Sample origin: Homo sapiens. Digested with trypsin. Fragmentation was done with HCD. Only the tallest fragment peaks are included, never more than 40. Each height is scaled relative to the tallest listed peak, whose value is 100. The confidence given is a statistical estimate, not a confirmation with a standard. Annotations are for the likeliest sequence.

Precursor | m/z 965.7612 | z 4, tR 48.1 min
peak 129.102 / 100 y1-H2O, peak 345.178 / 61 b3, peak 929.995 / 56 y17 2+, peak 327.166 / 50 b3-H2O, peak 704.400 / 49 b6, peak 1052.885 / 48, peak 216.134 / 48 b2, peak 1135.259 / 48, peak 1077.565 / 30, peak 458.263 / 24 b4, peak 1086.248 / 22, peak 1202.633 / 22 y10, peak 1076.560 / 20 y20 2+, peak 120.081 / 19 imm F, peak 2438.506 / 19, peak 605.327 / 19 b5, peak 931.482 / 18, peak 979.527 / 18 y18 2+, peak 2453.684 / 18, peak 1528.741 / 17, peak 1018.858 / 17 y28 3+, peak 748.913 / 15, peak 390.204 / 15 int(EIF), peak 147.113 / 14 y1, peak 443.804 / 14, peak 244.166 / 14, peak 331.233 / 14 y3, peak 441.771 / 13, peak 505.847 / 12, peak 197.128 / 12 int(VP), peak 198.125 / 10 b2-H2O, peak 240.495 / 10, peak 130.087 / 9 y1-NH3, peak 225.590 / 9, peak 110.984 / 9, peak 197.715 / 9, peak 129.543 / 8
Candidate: SKEIFVTEGLSFQLQGHVPVASSSKKDEEEQILAK via the M+1 peak (prob. 90%)
Modifications: none | Formula: C171H276N44O57 | Matched intensity: 63% | Bond coverage: 12 of 34 | From protein: Apoptosis facilitator Bcl-2-like protein 14 (BCL2L14, Q9BZR8) | Residues: 177-211 | Observed mass: 3859.016 Da (M+1 peak)